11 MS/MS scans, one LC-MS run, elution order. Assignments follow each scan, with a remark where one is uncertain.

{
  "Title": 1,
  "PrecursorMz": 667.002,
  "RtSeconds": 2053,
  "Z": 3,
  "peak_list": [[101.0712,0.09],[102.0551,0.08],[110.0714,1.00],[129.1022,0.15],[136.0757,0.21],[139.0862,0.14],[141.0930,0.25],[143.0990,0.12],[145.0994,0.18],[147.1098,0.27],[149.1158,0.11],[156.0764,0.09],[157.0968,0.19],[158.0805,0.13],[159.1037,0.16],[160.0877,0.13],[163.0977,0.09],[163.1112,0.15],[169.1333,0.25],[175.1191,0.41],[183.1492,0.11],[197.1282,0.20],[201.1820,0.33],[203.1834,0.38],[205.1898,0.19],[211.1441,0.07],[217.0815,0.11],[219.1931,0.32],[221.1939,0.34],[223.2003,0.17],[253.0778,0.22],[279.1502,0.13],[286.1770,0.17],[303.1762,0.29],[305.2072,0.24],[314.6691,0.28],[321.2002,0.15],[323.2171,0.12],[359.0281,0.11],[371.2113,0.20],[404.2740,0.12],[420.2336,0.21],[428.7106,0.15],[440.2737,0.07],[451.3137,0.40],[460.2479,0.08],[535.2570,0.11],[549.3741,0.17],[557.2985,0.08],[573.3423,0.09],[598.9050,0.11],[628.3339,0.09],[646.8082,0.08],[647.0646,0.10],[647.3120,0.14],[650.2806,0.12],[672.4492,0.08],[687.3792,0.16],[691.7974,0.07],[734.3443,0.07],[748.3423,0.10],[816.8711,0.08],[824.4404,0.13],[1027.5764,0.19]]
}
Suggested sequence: no reliable match
Observed mass: 1997.984 Da

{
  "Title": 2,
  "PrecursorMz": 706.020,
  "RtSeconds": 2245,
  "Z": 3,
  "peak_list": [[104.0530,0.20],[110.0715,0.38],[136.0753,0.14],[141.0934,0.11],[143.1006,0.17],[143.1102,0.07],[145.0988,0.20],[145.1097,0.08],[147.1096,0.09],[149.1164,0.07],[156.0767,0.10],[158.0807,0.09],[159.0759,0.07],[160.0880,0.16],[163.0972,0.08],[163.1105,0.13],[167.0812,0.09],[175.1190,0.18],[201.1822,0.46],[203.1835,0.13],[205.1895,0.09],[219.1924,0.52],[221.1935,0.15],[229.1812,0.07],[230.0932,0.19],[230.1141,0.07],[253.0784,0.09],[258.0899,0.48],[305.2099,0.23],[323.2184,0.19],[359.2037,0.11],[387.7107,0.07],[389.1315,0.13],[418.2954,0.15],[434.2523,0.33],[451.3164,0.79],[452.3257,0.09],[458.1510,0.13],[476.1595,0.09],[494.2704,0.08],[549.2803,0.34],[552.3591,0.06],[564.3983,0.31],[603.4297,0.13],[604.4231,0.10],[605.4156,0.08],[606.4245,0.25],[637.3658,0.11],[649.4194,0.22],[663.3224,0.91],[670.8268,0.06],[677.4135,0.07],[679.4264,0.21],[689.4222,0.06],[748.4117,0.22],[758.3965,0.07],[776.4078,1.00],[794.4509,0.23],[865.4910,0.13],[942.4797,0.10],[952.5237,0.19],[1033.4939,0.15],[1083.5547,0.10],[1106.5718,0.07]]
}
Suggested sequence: [iTRAQ8plex]-EN[Deamidated]NIPC[Carbamidomethyl]MSADDLK[iTRAQ8plex] (0.95)
Molecular formula: C74[13C]14H146N22[15N]2O31S2; Theoretical neutral mass: 2115.0438 Da; Share of listed intensity explained: 53%; Bond coverage: 11 of 12; Observed mass: 2115.038 Da
Fragment ions: {"b_4": 776.4078, "b_3": 663.3224, "y_1": 451.3164, "int(PC[Carbamidomethyl])": 258.0899, "b_2": 549.2803, "b_1": 434.2523, "y_2": 564.3983, "cleaved tag": 305.2099, "y_4": 794.4509, "a_4": 748.4117, "y_3": 679.4264, "M immonium": 104.0530, "int(PC[Carbamidomethyl]-CO)": 230.0932, "y_6": 952.5237, "b_6": 1033.4939, "int(PC[Carbamidomethyl]M)": 389.1315, "y_5": 865.4910, "y_7": 1083.5547, "int(PC[Carbamidomethyl]MS)": 476.1595, "int(SA)": 159.0759, "b_4-H2O": 758.3965, "y_9²⁺": 670.8268}

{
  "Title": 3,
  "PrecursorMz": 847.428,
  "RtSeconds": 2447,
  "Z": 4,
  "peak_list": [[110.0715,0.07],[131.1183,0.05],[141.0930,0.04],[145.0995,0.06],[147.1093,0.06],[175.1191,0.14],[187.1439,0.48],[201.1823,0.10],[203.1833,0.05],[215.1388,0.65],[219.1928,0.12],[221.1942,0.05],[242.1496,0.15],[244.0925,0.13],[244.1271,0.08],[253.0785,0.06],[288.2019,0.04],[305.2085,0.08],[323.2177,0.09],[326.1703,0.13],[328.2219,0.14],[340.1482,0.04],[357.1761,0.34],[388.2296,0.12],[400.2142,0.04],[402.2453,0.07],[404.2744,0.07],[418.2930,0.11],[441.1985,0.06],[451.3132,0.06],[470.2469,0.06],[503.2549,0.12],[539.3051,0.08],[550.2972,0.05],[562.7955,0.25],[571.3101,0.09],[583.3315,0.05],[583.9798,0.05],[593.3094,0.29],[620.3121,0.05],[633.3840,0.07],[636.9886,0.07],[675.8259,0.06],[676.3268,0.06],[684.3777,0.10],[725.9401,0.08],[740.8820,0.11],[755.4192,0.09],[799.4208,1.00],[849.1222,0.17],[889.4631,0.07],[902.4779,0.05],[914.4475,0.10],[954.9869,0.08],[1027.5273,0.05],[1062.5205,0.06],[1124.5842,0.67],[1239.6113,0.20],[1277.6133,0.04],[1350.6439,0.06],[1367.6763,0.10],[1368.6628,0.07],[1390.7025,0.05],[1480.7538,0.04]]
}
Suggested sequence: [iTRAQ8plex]-K[iTRAQ8plex]STDDHLENEMIFDSNFATLSHAR (0.40); or another sequence or form (0.60)
Observed mass: 3385.683 Da
Fragment ions: {"b_10³⁺": 593.3094, "y_1": 175.1191, "y_6": 684.3777, "y_7": 755.4192, "b_11²⁺": 954.9869, "b_10²⁺": 889.4631, "b_11³⁺": 636.9886, "H immonium": 110.0715, "y_4": 470.2469, "y_5": 583.3315, "y_8": 902.4779, "b_9³⁺": 550.2972}

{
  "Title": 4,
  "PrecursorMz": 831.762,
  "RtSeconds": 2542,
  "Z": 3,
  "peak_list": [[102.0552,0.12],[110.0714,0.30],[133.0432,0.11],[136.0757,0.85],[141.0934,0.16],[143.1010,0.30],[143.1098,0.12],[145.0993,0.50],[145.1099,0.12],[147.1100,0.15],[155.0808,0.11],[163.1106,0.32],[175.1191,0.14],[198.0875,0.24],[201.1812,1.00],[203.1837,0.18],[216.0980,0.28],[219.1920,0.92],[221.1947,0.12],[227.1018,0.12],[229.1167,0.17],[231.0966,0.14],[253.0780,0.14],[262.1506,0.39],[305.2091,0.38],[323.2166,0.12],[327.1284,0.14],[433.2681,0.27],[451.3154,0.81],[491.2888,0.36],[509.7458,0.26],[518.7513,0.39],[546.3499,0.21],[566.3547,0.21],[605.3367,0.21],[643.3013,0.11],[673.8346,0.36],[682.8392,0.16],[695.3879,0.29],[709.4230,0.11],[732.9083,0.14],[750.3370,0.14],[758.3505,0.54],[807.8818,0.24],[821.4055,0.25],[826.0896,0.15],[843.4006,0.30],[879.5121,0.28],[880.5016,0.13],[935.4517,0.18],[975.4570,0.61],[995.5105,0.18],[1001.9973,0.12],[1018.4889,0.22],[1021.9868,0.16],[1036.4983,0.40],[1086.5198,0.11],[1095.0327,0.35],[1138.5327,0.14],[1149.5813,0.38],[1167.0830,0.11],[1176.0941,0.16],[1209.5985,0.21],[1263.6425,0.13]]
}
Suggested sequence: [iTRAQ8plex]-WNTDNTLNTEVAIEDK[iTRAQ8plex] with a sodium ion in place of a proton (+21.982 Da); the site is not settled (0.90)
Observed mass: 2492.264 Da
Fragment ions: {"y_1": 451.3154, "b_6": 1036.4983, "b_7": 1149.5813, "b_1": 491.2888, "y_3": 695.3879, "y_5": 879.5121, "b_4": 821.4055, "b_6-H2O": 1018.4889, "y_2": 566.3547, "b_2": 605.3367, "b_5": 935.4517, "prec-NH3³⁺": 826.0896, "b_8": 1263.6425, "E immonium": 102.0552, "y_15²⁺": 1001.9973}

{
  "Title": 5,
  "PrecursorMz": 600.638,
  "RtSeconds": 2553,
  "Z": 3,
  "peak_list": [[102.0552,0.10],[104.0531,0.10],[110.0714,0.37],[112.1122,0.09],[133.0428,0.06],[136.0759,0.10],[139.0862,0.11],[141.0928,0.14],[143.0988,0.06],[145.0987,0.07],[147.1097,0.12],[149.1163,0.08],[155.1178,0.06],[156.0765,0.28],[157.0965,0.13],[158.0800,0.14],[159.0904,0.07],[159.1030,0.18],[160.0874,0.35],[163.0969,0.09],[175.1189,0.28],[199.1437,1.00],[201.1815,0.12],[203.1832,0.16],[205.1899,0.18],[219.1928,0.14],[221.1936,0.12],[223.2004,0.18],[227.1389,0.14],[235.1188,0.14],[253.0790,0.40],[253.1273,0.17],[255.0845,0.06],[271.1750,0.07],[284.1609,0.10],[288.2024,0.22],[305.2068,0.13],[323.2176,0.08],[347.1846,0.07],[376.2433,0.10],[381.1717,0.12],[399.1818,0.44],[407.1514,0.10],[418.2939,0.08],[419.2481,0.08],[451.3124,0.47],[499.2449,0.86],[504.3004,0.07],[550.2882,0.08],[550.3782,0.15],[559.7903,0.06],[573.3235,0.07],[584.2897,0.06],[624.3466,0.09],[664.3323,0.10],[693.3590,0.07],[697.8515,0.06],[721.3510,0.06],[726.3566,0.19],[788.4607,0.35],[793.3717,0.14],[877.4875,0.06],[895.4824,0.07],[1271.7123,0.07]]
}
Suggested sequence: unknown
Observed mass: 1798.892 Da

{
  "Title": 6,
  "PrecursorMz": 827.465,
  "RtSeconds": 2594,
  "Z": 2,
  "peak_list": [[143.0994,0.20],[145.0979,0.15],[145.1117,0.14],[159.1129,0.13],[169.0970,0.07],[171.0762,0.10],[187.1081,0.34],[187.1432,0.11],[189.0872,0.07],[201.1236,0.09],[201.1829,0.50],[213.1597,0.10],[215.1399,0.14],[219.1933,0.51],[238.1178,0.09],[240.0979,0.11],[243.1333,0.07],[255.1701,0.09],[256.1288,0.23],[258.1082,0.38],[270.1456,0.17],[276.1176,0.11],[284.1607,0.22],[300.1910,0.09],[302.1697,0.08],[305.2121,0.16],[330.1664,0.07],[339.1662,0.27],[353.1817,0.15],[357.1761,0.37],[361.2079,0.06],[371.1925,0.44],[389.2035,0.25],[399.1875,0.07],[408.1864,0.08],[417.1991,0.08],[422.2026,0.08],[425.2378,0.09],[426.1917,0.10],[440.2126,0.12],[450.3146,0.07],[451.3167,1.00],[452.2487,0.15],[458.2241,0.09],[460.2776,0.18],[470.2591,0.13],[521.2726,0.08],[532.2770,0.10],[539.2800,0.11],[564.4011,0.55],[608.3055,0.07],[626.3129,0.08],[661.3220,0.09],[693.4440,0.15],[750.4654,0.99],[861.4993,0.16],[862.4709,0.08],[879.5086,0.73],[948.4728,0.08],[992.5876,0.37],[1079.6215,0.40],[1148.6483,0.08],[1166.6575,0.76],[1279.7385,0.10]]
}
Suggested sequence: VSSTLSSLEGELK[iTRAQ8plex] (0.99)
Molecular formula: C64[13C]7H124N17[15N]O26; Theoretical neutral mass: 1652.9139 Da; Share of listed intensity explained: 64%; Bond coverage: 10 of 12; Observed mass: 1652.915 Da
Fragment ions: {"y_1": 451.3167, "y_4": 750.4654, "y_8": 1166.6575, "y_5": 879.5086, "y_2": 564.4011, "y_7": 1079.6215, "int(SST-H2O)": 258.1082, "b_4-H2O": 357.1761, "y_6": 992.5876, "b_2": 187.1081, "int(SSTL)": 389.2035, "b_3-H2O": 256.1288, "int(STL-H2O)": 284.1607, "y_5-H2O": 861.4993, "cleaved tag": 305.2121, "y_3": 693.4440, "int(TL)": 215.1399, "b_5-H2O": 470.2591, "a_2": 159.1129, "int(SST)": 276.1176, "int(TL-CO)": 187.1432, "y_9": 1279.7385, "int(ST-H2O)": 171.0762, "int(LS)": 201.1236, "y_8-H2O": 1148.6483, "int(SSLE)": 417.1991, "int(STL)": 302.1697, "int(LE)": 243.1333, "int(SLE)": 330.1664, "int(ST)": 189.0872, "b_2-H2O": 169.0970}

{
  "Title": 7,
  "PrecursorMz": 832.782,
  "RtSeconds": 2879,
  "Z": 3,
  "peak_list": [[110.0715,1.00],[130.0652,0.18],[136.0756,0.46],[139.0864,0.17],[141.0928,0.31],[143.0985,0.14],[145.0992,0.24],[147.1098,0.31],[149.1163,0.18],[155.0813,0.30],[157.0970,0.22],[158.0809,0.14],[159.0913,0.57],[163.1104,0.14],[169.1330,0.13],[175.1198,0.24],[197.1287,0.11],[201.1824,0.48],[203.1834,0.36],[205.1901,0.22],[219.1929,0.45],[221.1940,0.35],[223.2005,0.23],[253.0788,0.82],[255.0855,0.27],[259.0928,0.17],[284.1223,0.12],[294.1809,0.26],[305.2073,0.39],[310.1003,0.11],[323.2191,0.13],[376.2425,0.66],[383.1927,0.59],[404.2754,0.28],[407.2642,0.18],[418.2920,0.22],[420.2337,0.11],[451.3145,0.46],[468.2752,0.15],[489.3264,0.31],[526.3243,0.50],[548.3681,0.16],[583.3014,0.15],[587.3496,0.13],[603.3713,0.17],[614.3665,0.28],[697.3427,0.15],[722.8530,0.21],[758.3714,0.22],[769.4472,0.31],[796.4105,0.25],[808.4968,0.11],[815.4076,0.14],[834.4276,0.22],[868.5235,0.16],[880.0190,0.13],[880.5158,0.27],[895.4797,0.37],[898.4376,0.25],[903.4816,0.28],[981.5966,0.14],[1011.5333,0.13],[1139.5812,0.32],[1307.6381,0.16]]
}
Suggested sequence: [iTRAQ8plex]-YDNVVPDAEHALVGNK[iTRAQ8plex]F (0.99)
Molecular formula: C99[13C]14H174N28[15N]2O33; Theoretical neutral mass: 2495.3270 Da; Share of listed intensity explained: 26%; Bond coverage: 10 of 16; Observed mass: 2495.324 Da
Fragment ions: {"H immonium": 110.0715, "int(VPDA)": 383.1927, "Y immonium": 136.0756, "b_5": 895.4797, "y_4": 769.4472, "b_4": 796.4105, "b_11²⁺": 758.3714, "b_10²⁺": 722.8530, "b_9": 1307.6381, "y_5": 868.5235, "b_1": 468.2752, "b_2": 583.3014, "b_3": 697.3427, "y_6": 981.5966, "int(PDA)": 284.1223}

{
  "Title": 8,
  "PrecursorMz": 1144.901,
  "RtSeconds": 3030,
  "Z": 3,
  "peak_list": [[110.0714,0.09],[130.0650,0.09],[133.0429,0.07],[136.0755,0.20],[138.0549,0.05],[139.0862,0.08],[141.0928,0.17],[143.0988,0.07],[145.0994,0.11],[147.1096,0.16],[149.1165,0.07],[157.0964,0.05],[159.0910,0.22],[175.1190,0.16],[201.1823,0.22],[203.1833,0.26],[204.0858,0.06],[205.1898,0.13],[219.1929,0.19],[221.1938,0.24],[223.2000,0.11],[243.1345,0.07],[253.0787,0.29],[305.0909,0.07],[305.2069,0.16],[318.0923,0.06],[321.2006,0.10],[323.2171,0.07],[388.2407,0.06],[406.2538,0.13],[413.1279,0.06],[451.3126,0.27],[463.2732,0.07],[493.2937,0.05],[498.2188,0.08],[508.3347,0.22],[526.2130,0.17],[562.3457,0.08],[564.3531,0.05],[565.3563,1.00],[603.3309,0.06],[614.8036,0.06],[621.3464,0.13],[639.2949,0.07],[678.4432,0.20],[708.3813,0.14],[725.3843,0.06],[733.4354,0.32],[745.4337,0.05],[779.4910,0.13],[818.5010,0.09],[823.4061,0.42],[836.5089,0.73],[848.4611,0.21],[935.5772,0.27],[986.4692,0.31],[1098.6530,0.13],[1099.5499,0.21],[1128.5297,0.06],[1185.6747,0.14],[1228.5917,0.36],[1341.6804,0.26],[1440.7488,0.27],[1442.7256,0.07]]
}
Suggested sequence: [iTRAQ8plex]-TSQSN[Deamidated]YIEIVSNDSGC[Carbamidomethyl]WSYVGTIGGK[iTRAQ8plex] as its M+1 isotope (0.85); or [iTRAQ8plex]-TSQSN[Deamidated]YIEIVSN[Deamidated]DSGC[Carbamidomethyl]WSYVGTIGGK[iTRAQ8plex] (0.05)
The extra dalton could be deamidation or an isotope peak.
Molecular formula: C135[13C]14H231N37[15N]2O51S; Theoretical neutral mass: 3430.6812 Da; Share of listed intensity explained: 58%; Bond coverage: 19 of 25; Observed mass: 3431.681 Da (M+1 peak)
Fragment ions (first sequence): {"y_3": 565.3563, "y_6": 836.5089, "b_5": 823.4061, "b_8": 1228.5917, "b_6": 986.4692, "y_1": 451.3126, "b_10": 1440.7488, "y_7": 935.5772, "b_9": 1341.6804, "W immonium": 159.0910, "y_2": 508.3347, "b_7": 1099.5499, "y_4": 678.4432, "Y immonium": 136.0755, "y_9": 1185.6747, "b_4": 708.3813, "b_1": 406.2538, "y_8": 1098.6530, "b_3": 621.3464, "y_5": 779.4910, "y_6-H2O": 818.5010, "int(IE)": 243.1345, "C(cam) immonium": 133.0429, "int(SGC[Carbamidomethyl])": 305.0909, "b_3-H2O": 603.3309, "int(VG)": 157.0964, "b_2": 493.2937}

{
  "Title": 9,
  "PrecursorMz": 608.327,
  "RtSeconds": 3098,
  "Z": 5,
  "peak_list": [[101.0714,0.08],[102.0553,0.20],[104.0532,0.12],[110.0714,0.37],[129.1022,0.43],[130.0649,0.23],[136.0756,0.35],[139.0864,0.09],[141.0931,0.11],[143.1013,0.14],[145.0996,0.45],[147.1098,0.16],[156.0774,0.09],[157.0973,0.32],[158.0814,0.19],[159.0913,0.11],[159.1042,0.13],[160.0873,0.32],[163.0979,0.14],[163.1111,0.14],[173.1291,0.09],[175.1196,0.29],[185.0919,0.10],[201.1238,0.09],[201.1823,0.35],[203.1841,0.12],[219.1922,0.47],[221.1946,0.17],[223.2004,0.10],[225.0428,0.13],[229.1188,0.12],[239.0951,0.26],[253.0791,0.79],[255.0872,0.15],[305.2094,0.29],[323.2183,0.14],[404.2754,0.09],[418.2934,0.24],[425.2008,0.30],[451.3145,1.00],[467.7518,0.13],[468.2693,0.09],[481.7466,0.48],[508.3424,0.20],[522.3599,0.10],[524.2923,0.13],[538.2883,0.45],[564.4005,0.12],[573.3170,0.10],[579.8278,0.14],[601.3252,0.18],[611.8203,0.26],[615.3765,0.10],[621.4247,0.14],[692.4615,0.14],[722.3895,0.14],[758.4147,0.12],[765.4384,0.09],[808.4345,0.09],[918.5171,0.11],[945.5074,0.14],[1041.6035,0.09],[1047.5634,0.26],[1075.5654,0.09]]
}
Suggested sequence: [iTRAQ8plex]-YHEDLLFVTTAN[Deamidated]GIEEAHALGK[iTRAQ8plex] (0.90)
Molecular formula: C123[13C]14H213N33[15N]2O42; Theoretical neutral mass: 3036.6018 Da; Share of listed intensity explained: 35%; Bond coverage: 12 of 21; Observed mass: 3036.599 Da
Fragment ions: {"y_1": 451.3145, "b_5²⁺": 481.7466, "b_6²⁺": 538.2883, "H immonium": 110.0714, "Y immonium": 136.0756, "b_4²⁺": 425.2008, "cleaved tag": 305.2094, "b_7²⁺": 611.8203, "y_2": 508.3424, "E immonium": 102.0553, "y_8²⁺": 579.8278, "y_3": 621.4247, "y_11²⁺": 722.3895, "y_4": 692.4615, "b_6": 1075.5654, "y_13²⁺": 808.4345, "b_1": 468.2693}

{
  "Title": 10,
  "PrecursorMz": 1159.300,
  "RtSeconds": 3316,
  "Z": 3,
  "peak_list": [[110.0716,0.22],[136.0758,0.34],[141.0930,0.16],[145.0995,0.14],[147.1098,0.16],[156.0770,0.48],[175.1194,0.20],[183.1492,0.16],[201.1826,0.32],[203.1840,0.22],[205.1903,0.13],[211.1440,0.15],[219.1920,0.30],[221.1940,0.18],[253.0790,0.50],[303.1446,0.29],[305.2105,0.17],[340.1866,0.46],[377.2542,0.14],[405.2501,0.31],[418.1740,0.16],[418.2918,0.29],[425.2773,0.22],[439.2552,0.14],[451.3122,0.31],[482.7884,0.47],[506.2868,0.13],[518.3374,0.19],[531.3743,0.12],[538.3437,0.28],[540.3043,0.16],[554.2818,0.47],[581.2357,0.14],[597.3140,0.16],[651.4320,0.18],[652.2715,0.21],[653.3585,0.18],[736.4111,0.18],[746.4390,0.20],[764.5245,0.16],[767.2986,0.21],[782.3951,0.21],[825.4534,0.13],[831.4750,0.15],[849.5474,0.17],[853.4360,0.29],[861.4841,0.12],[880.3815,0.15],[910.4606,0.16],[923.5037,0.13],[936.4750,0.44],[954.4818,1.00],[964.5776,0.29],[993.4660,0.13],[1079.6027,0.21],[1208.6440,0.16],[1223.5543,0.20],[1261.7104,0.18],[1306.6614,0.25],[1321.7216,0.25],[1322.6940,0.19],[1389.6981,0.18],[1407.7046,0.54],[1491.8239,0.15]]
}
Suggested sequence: [iTRAQ8plex]-SNFEATPPPILIDNGLAVLEN[Deamidated]DK[iTRAQ8plex]IER as its M+1 isotope (0.60); or [iTRAQ8plex]-SNFEATPPPILIDN[Deamidated]GLAVLEN[Deamidated]DK[iTRAQ8plex]IER (0.20); or another sequence or form (0.20)
The extra dalton could be deamidation or an isotope peak.
Observed mass: 3474.878 Da (M+1 peak)
Fragment ions (first sequence): {"b_6": 954.4818, "y_5²⁺": 482.7884, "b_6-H2O": 936.4750, "int(PPPI)": 405.2501, "b_5": 853.4360, "y_5": 964.5776, "y_8": 1321.7216, "y_4²⁺": 425.2773, "b_4": 782.3951, "y_6": 1079.6027, "y_1": 175.1194, "int(PPPIL)": 518.3374, "b_3": 653.3585, "cleaved tag": 305.2105, "y_4": 849.5474, "y_7": 1208.6440, "y_6²⁺": 540.3043, "y_10": 1491.8239, "y_12²⁺": 831.4750, "b_2": 506.2868}

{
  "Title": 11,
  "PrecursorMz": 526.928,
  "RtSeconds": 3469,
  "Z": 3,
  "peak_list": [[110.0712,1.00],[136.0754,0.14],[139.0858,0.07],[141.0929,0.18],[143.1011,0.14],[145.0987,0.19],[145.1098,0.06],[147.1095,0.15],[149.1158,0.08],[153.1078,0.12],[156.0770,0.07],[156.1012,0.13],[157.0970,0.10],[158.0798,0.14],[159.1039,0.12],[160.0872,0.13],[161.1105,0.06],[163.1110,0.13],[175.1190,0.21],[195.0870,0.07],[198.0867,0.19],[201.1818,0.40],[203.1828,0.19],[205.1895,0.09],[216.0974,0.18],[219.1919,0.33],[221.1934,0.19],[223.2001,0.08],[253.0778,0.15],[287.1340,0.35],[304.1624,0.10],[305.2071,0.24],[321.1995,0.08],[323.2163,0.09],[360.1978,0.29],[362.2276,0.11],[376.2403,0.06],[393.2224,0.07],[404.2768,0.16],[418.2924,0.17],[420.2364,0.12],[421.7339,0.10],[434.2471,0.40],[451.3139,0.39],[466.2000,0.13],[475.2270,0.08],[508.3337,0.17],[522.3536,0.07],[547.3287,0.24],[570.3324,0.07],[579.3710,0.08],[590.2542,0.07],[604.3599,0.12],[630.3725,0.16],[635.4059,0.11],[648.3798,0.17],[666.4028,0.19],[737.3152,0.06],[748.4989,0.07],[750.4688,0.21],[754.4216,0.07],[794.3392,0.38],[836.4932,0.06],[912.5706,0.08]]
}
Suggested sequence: [iTRAQ8plex]-EITHGFDDQGR (0.99)
Molecular formula: C60[13C]7H103N20[15N]O23; Theoretical neutral mass: 1577.7741 Da; Share of listed intensity explained: 32%; Bond coverage: 9 of 10; Observed mass: 1577.762 Da
Fragment ions: {"H immonium": 110.0712, "b_1": 434.2471, "y_7": 794.3392, "y_3": 360.1978, "b_2": 547.3287, "y_1": 175.1190, "b_3": 648.3798, "b_3-H2O": 630.3725, "y_8²⁺": 466.2000, "b_5²⁺": 421.7339, "y_4": 475.2270, "y_5": 590.2542, "b_4²⁺": 393.2224, "y_6": 737.3152}

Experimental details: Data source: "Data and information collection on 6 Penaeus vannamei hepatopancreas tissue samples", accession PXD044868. Biological source: Penaeus vannamei. Sample conditions: material: hepatopancreas; treatment: white spot syndrome virus infection; time: 12 h post infection. For digestion, trypsin was used. Measurements were performed with Q Exactive HF as the instrument.